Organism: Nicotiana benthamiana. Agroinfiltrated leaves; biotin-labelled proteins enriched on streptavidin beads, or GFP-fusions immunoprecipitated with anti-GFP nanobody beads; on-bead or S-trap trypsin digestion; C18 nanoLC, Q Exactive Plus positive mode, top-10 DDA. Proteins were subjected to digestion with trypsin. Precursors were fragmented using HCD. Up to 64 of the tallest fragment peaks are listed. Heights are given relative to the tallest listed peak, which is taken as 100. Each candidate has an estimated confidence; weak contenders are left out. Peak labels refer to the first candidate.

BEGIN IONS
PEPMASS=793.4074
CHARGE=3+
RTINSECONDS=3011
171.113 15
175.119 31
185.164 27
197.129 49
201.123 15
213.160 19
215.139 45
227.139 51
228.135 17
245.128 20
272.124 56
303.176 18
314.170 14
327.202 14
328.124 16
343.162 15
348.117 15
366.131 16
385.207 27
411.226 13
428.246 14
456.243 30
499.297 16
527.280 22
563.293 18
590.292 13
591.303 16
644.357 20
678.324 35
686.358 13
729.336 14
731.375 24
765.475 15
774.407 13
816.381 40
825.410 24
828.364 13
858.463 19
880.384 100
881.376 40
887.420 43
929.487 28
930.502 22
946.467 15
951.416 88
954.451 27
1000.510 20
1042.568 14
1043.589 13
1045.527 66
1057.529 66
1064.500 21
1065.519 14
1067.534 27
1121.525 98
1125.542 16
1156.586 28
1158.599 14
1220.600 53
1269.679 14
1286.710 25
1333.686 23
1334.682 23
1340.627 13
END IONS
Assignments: 175.119: y1, 303.176: y2, 563.293: y4, 678.324: y5, 880.384: y7, 951.416: y8, 1064.500: y9, 1121.525: y10, 1220.600: y11, 1333.686: y12, 272.124: b3, 385.207: b4, 456.243: b5, 527.280: b6, 731.375: b8, 946.467: b10, 1045.527: b11, 1158.599: b12, 499.297: y4-CH4SO, 816.381: y7-CH4SO, 887.420: y8-CH4SO, 1000.510: y9-CH4SO, 1057.529: y10-CH4SO, 1156.586: y11-CH4SO, 1269.679: y12-CH4SO, 171.113: internal-GL, 185.164: internal-VL-CO, 213.160: internal-VL, 314.170: internal-AEL, 327.202: internal-NVL, 1334.682: y12 M+1
Ranking:
1. AAELAAGFTNVLVGLASDDM[+15.9949]IQR, 99%
Monoisotopic mass: 2377.1948 Da
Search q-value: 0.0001
Order taken from the database: A1-E3, G7-F8, T9-N10, S17-D18, M20-I21